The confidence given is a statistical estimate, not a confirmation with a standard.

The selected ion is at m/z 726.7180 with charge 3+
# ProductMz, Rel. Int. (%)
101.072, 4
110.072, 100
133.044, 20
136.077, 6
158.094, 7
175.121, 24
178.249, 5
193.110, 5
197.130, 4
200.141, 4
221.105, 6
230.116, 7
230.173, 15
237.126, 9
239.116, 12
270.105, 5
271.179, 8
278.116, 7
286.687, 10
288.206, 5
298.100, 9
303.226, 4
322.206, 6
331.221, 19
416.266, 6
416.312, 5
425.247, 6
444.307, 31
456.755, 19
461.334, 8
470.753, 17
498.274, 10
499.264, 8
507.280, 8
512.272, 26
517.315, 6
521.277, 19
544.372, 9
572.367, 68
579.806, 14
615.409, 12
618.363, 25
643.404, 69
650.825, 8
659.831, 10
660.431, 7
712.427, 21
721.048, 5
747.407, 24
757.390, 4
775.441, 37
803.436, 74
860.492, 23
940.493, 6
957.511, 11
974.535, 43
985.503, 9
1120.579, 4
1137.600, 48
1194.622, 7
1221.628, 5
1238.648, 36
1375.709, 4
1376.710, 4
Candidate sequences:
1) (+229.16)-TLQAC(+57.02)HTYNLETTQIR (0.99)
PTMs: a TMT 6/10/11-plex tag on the N-terminus and carbamidomethylation on C5
Error: +10.1 ppm
Matched intensity: 84%
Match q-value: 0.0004
From protein: 2-hydroxyglutaryl-CoA dehydratase D-component (Dhaf_3912, B8FSD9)
Location: 332-347
Taxon: Desulfitobacterium hafniense
Measured neutral mass: 2177.132 Da
Peptide ends: one end was not made by the enzyme
Assignments: H immonium (110.07); b5 (803.44); b4 (643.40); b3 (572.37); y9 (1137.60); y8 (974.54); a5 (775.44); y10 (1238.65); b2 (444.31); b7-H2O++ (512.27); y5 (618.36); y6 (747.41); y1 (175.12); y7 (860.49); C(cam) immonium (133.04); b1 (331.22); b7++ (521.28); b6++ (470.75); tag ion (230.17); a4 (615.41); int HT (239.12); y8-NH3 (957.51); b9++ (659.83); a3 (544.37); int C(+57.02)H (298.10); y2-NH3 (271.18); b9-H2O++ (650.83); y1-NH3 (158.09); int YN (278.12); int TQ (230.12); b6 (940.49); Y immonium (136.08); y4 (517.32); y3 (416.27); int HT-H2O (221.11); precursor-NH3+++ (721.05); y2 (288.21); int C(+57.02)H-CO (270.11); y10-NH3 (1221.63); a2 (416.31); y11 M+1 (1376.71); a1 (303.23); y11 (1375.71); Q immonium (101.07); y9-NH3 (1120.58)

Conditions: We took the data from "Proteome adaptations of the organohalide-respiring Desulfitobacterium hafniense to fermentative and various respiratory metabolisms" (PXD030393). Sample origin: Desulfitobacterium hafniense DCB-2. Conditions of this sample: strain: DCB-2; material: cells; extract: OFF-Gel peptide fraction; fraction: 09. The protease used was trypsin. The instrument in this experiment was Orbitrap Fusion Lumos; ions were fragmented by HCD.